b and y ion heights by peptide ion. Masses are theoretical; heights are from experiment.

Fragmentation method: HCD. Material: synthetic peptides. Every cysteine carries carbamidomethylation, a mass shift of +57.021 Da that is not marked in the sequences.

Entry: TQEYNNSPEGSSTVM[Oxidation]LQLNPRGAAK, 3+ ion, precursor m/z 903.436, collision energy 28
147.113	3	y1
230.114	55	b2
346.208	3	y4
359.156	42	b3
413.748	2	y8(2+)
522.219	9	b4
534.320	3	y10(2+)
599.362	14	y6
607.837	5	y11(2+)
636.262	5	b5
713.405	11	y7
750.305	5	b6
751.411	4	y14(2+)
794.927	5	y15(2+)
823.438	16	y16(2+)
826.489	7	y8
837.337	8	b7
887.959	3	y17(2+)
936.486	100	y18(2+)
954.548	9	y9
980.002	36	y19(2+)
1037.023	24	y20(2+)
1067.632	7	y10
1094.045	31	y21(2+)
1175.576	29	y22(2+)
1214.667	6	y11
1240.098	29	y23(2+)
1313.736	3	y12

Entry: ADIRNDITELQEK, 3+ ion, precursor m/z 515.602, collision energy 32
147.113	12	y1
187.071	21	b2
259.153	2	y4(2+)
276.155	15	y2
300.155	2	b3
343.167	28	b6(2+)
374.198	12	y6(2+)
399.709	2	b7(2+)
404.214	13	y3
450.233	11	b8(2+)
456.257	3	b4
517.298	49	y4
545.275	2	y9(2+)
570.299	3	b5
571.296	2	b10(2+)
623.325	6	y10(2+)
646.341	36	y5
679.867	18	y11(2+)
685.326	100	b6
737.381	11	y12(2+)
747.388	85	y6
798.410	20	b7
860.472	2	y7
899.458	4	b8
1028.501	2	b9

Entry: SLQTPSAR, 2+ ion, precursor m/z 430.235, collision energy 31
175.119	10	y1
201.123	24	b2
215.624	23	y4(2+)
246.156	3	y2
266.148	1	y5(2+)
329.182	6	b3
330.177	2	y6(2+)
333.188	7	y3
430.241	100	y4
531.289	63	y5
659.347	85	y6
772.431	1	y7

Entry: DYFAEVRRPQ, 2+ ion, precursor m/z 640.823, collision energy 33
147.076	4	y1
244.129	14	y2
279.098	29	b2
328.204	24	y5(2+)
392.725	2	y6(2+)
400.230	7	y3
426.166	12	b3
428.243	3	y7(2+)
497.203	4	b4
501.778	8	y8(2+)
519.262	19	b8(2+)
556.331	1	y4
567.788	5	b9(2+)
583.309	100	y9(2+)
626.246	2	b5
655.400	2	y5
784.442	1	y6
855.480	1	y7
881.415	1	b7
1002.548	1	y8
1037.516	1	b8

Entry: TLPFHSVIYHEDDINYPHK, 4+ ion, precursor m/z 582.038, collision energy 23
147.113	1	y1
215.139	13	b2
284.172	1	y2
381.224	2	y3
386.211	2	y6(2+)
544.288	1	y4
577.278	1	y14(3+)
622.964	4	y15(3+)
634.289	1	y10(2+)
658.331	1	y5
671.987	2	y16(3+)
704.338	100	y17(3+)
715.820	1	y11(2+)
742.032	1	y18(3+)
777.865	2	b13(2+)
821.897	1	y13(2+)
865.413	2	y14(2+)
891.428	1	b15(2+)
933.942	2	y15(2+)
1001.469	1	y8

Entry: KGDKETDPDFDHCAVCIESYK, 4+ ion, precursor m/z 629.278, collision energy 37
147.113	75	y1
186.124	2	b2
199.108	5	y3(2+)
279.648	4	b5(2+)
301.151	36	b3
310.176	59	y2
330.172	16	b6(2+)
387.685	45	b7(2+)
397.208	100	y3
429.246	21	b4
436.211	4	b8(2+)
462.537	13	b12(3+)
493.725	9	b9(2+)
515.881	13	b13(3+)
526.251	78	y4
539.560	7	b14(3+)
558.288	11	b5
567.259	7	b10(2+)
580.917	6	y14(3+)
624.773	20	b11(2+)
633.784	28	y10(2+)
639.335	49	y5
659.336	18	b6
691.297	6	y11(2+)
693.302	24	b12(2+)
738.654	3	y18(3+)
764.832	26	y12(2+)
773.317	17	b13(2+)
774.363	61	b7
799.365	97	y6
808.836	26	b14(2+)
822.345	22	y13(2+)
858.370	23	b15(2+)
870.871	49	y14(2+)
898.434	45	y7
938.385	9	b16(2+)
969.471	47	y8
978.909	2	y16(2+)
986.443	9	b9
1129.502	33	y9
1133.511	4	b10
1248.538	12	b11
1266.561	10	y10
1381.588	5	y11

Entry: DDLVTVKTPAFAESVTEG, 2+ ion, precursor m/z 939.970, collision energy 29
205.082	6	y2
231.061	8	b2
306.130	52	y3
344.145	100	b3
405.198	5	y4
443.214	51	b4
492.230	6	y5
544.261	25	b5
594.319	11	b11(2+)
629.838	20	b12(2+)
643.330	15	b6
692.310	3	y7
694.359	15	b13(2+)
737.875	14	b14(2+)
771.425	3	b7
837.933	17	b16(2+)
872.472	44	b8
902.454	3	b17(2+)
1007.468	6	y10
1040.562	23	b10
1187.631	17	b11
1236.611	9	y12
1258.668	9	b12
1387.710	9	b13
1436.727	4	y14

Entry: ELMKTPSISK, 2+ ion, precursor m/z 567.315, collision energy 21
147.113	84	y1
234.145	53	y2
243.134	87	b2
446.252	100	y8(2+)
502.269	14	b4
502.794	58	y9(2+)
531.314	47	y5
632.361	91	y6
760.456	52	y7
891.497	63	y8
900.486	43	b8

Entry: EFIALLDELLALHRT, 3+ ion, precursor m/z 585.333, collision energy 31
120.066	8	y1
276.167	20	y2
277.118	48	b2
299.177	4	y5(2+)
355.719	5	y6(2+)
390.202	6	b3
412.261	6	y7(2+)
413.226	47	y3
476.782	9	y8(2+)
526.310	39	y4
534.296	36	y9(2+)
590.838	91	y10(2+)
597.347	81	y5
647.380	76	y11(2+)
682.898	100	y12(2+)
710.431	64	y6
739.440	32	y13(2+)
823.515	24	y7
952.557	17	y8
1067.584	31	y9
1180.668	14	y10

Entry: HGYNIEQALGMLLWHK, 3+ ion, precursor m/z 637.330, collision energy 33
147.113	13	y1
195.088	12	b2
236.601	1	b4(2+)
284.172	58	y2
293.143	7	b5(2+)
348.713	6	y5(2+)
357.664	56	b6(2+)
414.233	5	y6(2+)
421.693	34	b7(2+)
442.744	15	y7(2+)
457.212	37	b8(2+)
470.251	44	y3
472.194	55	b4
499.286	13	y8(2+)
513.754	5	b9(2+)
534.805	4	y9(2+)
542.265	10	b10(2+)
583.335	30	y4
585.278	96	b5
598.834	1	y10(2+)
607.785	1	b11(2+)
663.355	1	y11(2+)
664.327	1	b12(2+)
696.419	30	y5
714.321	68	b6
813.909	1	b14(2+)
827.460	16	y6
842.379	44	b7
858.451	1	y14(2+)
882.438	1	b15(2+)
884.481	100	y7
886.961	1	y15(2+)
913.416	69	b8
997.565	33	y8
1026.500	4	b9
1068.602	18	y9
1083.522	14	b10
1196.661	5	y10
1214.562	5	b11
1325.703	2	y11
1327.646	2	b12
1440.730	1	b13

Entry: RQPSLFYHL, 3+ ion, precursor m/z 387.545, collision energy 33
132.102	38	y1
269.161	88	y2
285.167	100	b2
432.224	18	y3
469.252	39	b4
579.293	16	y4
582.336	13	b5

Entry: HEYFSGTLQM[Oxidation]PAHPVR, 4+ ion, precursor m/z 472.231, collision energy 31
175.119	25	y1
186.124	4	y3(2+)
254.653	8	y4(2+)
267.109	43	b2
338.698	24	y6(2+)
355.527	3	y9(3+)
371.240	77	y3
412.216	20	y7(2+)
430.172	56	b3
476.245	12	y8(2+)
508.299	30	y4
532.787	15	y9(2+)
577.241	33	b4
579.336	7	y5
583.311	6	y10(2+)
611.822	4	y11(2+)
664.273	8	b5
676.389	100	y6
721.294	20	b6
822.342	12	b7
823.424	11	y7
951.483	2	y8

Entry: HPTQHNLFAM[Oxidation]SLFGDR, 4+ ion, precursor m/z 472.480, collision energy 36
175.119	41	y1
235.119	13	b2
301.146	8	b5(2+)
347.167	27	y3
358.167	64	b6(2+)
414.709	61	b7(2+)
488.243	32	b8(2+)
494.236	100	y4
523.762	23	b9(2+)
597.280	5	b10(2+)
607.320	10	y5
694.352	6	y6
715.327	6	b6
828.411	6	b7